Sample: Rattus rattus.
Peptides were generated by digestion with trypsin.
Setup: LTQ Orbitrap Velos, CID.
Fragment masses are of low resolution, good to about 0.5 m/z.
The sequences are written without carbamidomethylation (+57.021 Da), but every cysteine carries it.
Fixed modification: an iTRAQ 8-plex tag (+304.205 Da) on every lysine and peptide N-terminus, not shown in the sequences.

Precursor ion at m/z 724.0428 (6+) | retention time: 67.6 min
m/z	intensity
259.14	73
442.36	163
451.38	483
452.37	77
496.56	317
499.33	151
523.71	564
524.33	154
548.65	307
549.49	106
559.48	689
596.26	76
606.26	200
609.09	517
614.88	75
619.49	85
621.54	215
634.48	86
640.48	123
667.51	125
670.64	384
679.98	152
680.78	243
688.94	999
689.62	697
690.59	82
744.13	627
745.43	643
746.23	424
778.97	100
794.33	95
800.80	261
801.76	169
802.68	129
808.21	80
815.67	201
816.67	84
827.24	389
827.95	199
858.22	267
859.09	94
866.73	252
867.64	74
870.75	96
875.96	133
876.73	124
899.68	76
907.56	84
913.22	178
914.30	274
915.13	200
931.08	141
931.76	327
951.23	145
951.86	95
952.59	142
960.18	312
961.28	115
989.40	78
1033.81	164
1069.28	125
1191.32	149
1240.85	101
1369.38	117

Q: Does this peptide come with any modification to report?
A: Yes, it is modified: oxidation on M10 and oxidation on M13.

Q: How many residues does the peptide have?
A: The peptide has 29 residues.

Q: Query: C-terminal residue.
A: K (lysine).

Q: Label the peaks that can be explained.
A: b1 at 442.36; y1 at 451.38; y1 M+1 at 452.37; b6++ at 499.33; b7++ at 548.65; y4++ at 559.48; b8++ at 606.26; y5++ at 609.09; b3 at 640.48; b9++ at 670.64; y6++ at 688.94; b10++ at 744.13; y7++ at 745.43; b11++ at 800.80; y15+++ at 808.21; b12++ at 858.22; y9++ or y2-NH3 at 866.73; y17+++ at 875.96; y18+++ at 914.30; y10++ at 931.08; b13++ at 931.76; b14++ at 960.18; b15++ at 1033.81; b16++ at 1069.28; b21++ at 1369.38

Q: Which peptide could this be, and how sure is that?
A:
1. HVVLDEVDQM(ox)LDM(ox)GFADQVEEILCVAYKK (confidence 99%)

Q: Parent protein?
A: Nucleolar RNA helicase 2 (Ddx21, Q3B8Q1, Rattus norvegicus), residues 331 to 359; the same sequence is also encoded elsewhere (other genes: 1).

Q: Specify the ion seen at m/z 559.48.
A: At m/z 559.48 the ion is y4++, which denotes the last 4 residues (AYKK), charge 2+.

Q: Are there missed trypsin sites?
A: 1, namely after K28.